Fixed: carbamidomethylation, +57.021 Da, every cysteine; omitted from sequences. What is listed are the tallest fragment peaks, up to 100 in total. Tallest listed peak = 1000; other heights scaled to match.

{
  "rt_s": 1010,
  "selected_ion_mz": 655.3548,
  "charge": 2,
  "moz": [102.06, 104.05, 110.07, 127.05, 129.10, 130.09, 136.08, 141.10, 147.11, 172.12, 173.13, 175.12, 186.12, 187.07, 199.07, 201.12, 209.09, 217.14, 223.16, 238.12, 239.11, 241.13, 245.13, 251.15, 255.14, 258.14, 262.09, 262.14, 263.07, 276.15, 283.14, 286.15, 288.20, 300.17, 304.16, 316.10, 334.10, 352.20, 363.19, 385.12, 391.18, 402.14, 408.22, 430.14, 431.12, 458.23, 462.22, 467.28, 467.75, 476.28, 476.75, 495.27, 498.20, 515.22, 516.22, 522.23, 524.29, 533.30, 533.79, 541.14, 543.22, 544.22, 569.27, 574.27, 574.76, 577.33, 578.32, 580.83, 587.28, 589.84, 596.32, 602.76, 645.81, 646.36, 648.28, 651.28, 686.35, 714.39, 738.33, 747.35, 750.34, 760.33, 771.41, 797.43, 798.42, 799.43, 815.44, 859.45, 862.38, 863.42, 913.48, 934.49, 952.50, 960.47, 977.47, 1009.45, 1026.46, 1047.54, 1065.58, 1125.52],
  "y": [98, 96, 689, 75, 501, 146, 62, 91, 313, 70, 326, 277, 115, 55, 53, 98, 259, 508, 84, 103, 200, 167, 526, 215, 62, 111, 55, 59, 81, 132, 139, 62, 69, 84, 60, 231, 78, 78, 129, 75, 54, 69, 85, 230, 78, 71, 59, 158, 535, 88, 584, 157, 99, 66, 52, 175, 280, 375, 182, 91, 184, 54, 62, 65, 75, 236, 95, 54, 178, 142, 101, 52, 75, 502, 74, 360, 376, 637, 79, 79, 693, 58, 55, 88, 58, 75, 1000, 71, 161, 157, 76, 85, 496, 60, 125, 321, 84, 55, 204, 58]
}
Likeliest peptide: MLLHTHTITSR - confident
PTMs: none
Chemical formula: C56H96N18O16S
Theoretical neutral mass: 1308.6972 Da
Bond coverage: 8 of 10
Protein: Stalled ribosome sensor GCN1 (GCN1, Q92616)
Residues: 952-962
Protein's organism: Homo sapiens
Peak identities: imm M 104.05, imm H 110.07, y1 175.12, a2 217.14, LH-CO internal 223.16, HT internal 239.11, b2 245.13, LH internal 251.15, LHT internal 352.20, y7²⁺ 408.22, a4 467.28, y8-H2O²⁺ 467.75, y4 476.28, y8²⁺ 476.75, b4 495.27, y9-H2O²⁺ 524.29, y5 577.33, y10-H2O²⁺ 580.83, y10²⁺ 589.84, b5 596.32, precursor-H2O²⁺ 646.36, y6 714.39, y7-H2O 797.43, y7-NH3 798.42, y7 815.44, y8-H2O 934.49, y8 952.50, y9 1065.58

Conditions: The sample comes from Homo sapiens. Experimental condition: run type: fraction series; strain: Hep3B; material: cells; health: hepatocellular carcinoma; method: Q Exactive, data-dependent LC-MS/MS; fraction: fraction 14. For these spectra the fragmentation method was HCD.